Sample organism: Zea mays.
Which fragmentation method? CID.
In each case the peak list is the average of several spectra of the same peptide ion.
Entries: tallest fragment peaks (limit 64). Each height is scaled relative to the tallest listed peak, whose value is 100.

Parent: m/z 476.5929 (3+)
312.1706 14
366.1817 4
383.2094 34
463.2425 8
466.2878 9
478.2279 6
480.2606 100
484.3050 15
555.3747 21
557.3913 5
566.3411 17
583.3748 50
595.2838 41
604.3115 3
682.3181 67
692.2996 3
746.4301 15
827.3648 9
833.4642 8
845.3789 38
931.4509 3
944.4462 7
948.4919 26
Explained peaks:
312.1706: y2
366.1817: y3-NH3
383.2094: y3
463.2425: internal LVYS
480.2606: y4
484.3050: b4
555.3747: a5
566.3411: b5-NH3
583.3748: b5
595.2838: y5
682.3181: y6
746.4301: b6
827.3648: y7-H2O
833.4642: b7
845.3789: y7
944.4462: y8
948.4919: b8
Match: KLELVYSDPAHR
ID confidence: very high
PTMs: none | Calculated monoisotopic mass: 1426.7569 Da | Matched intensity: 94% | Residues the ladder does not order: K1-L4, H11-R12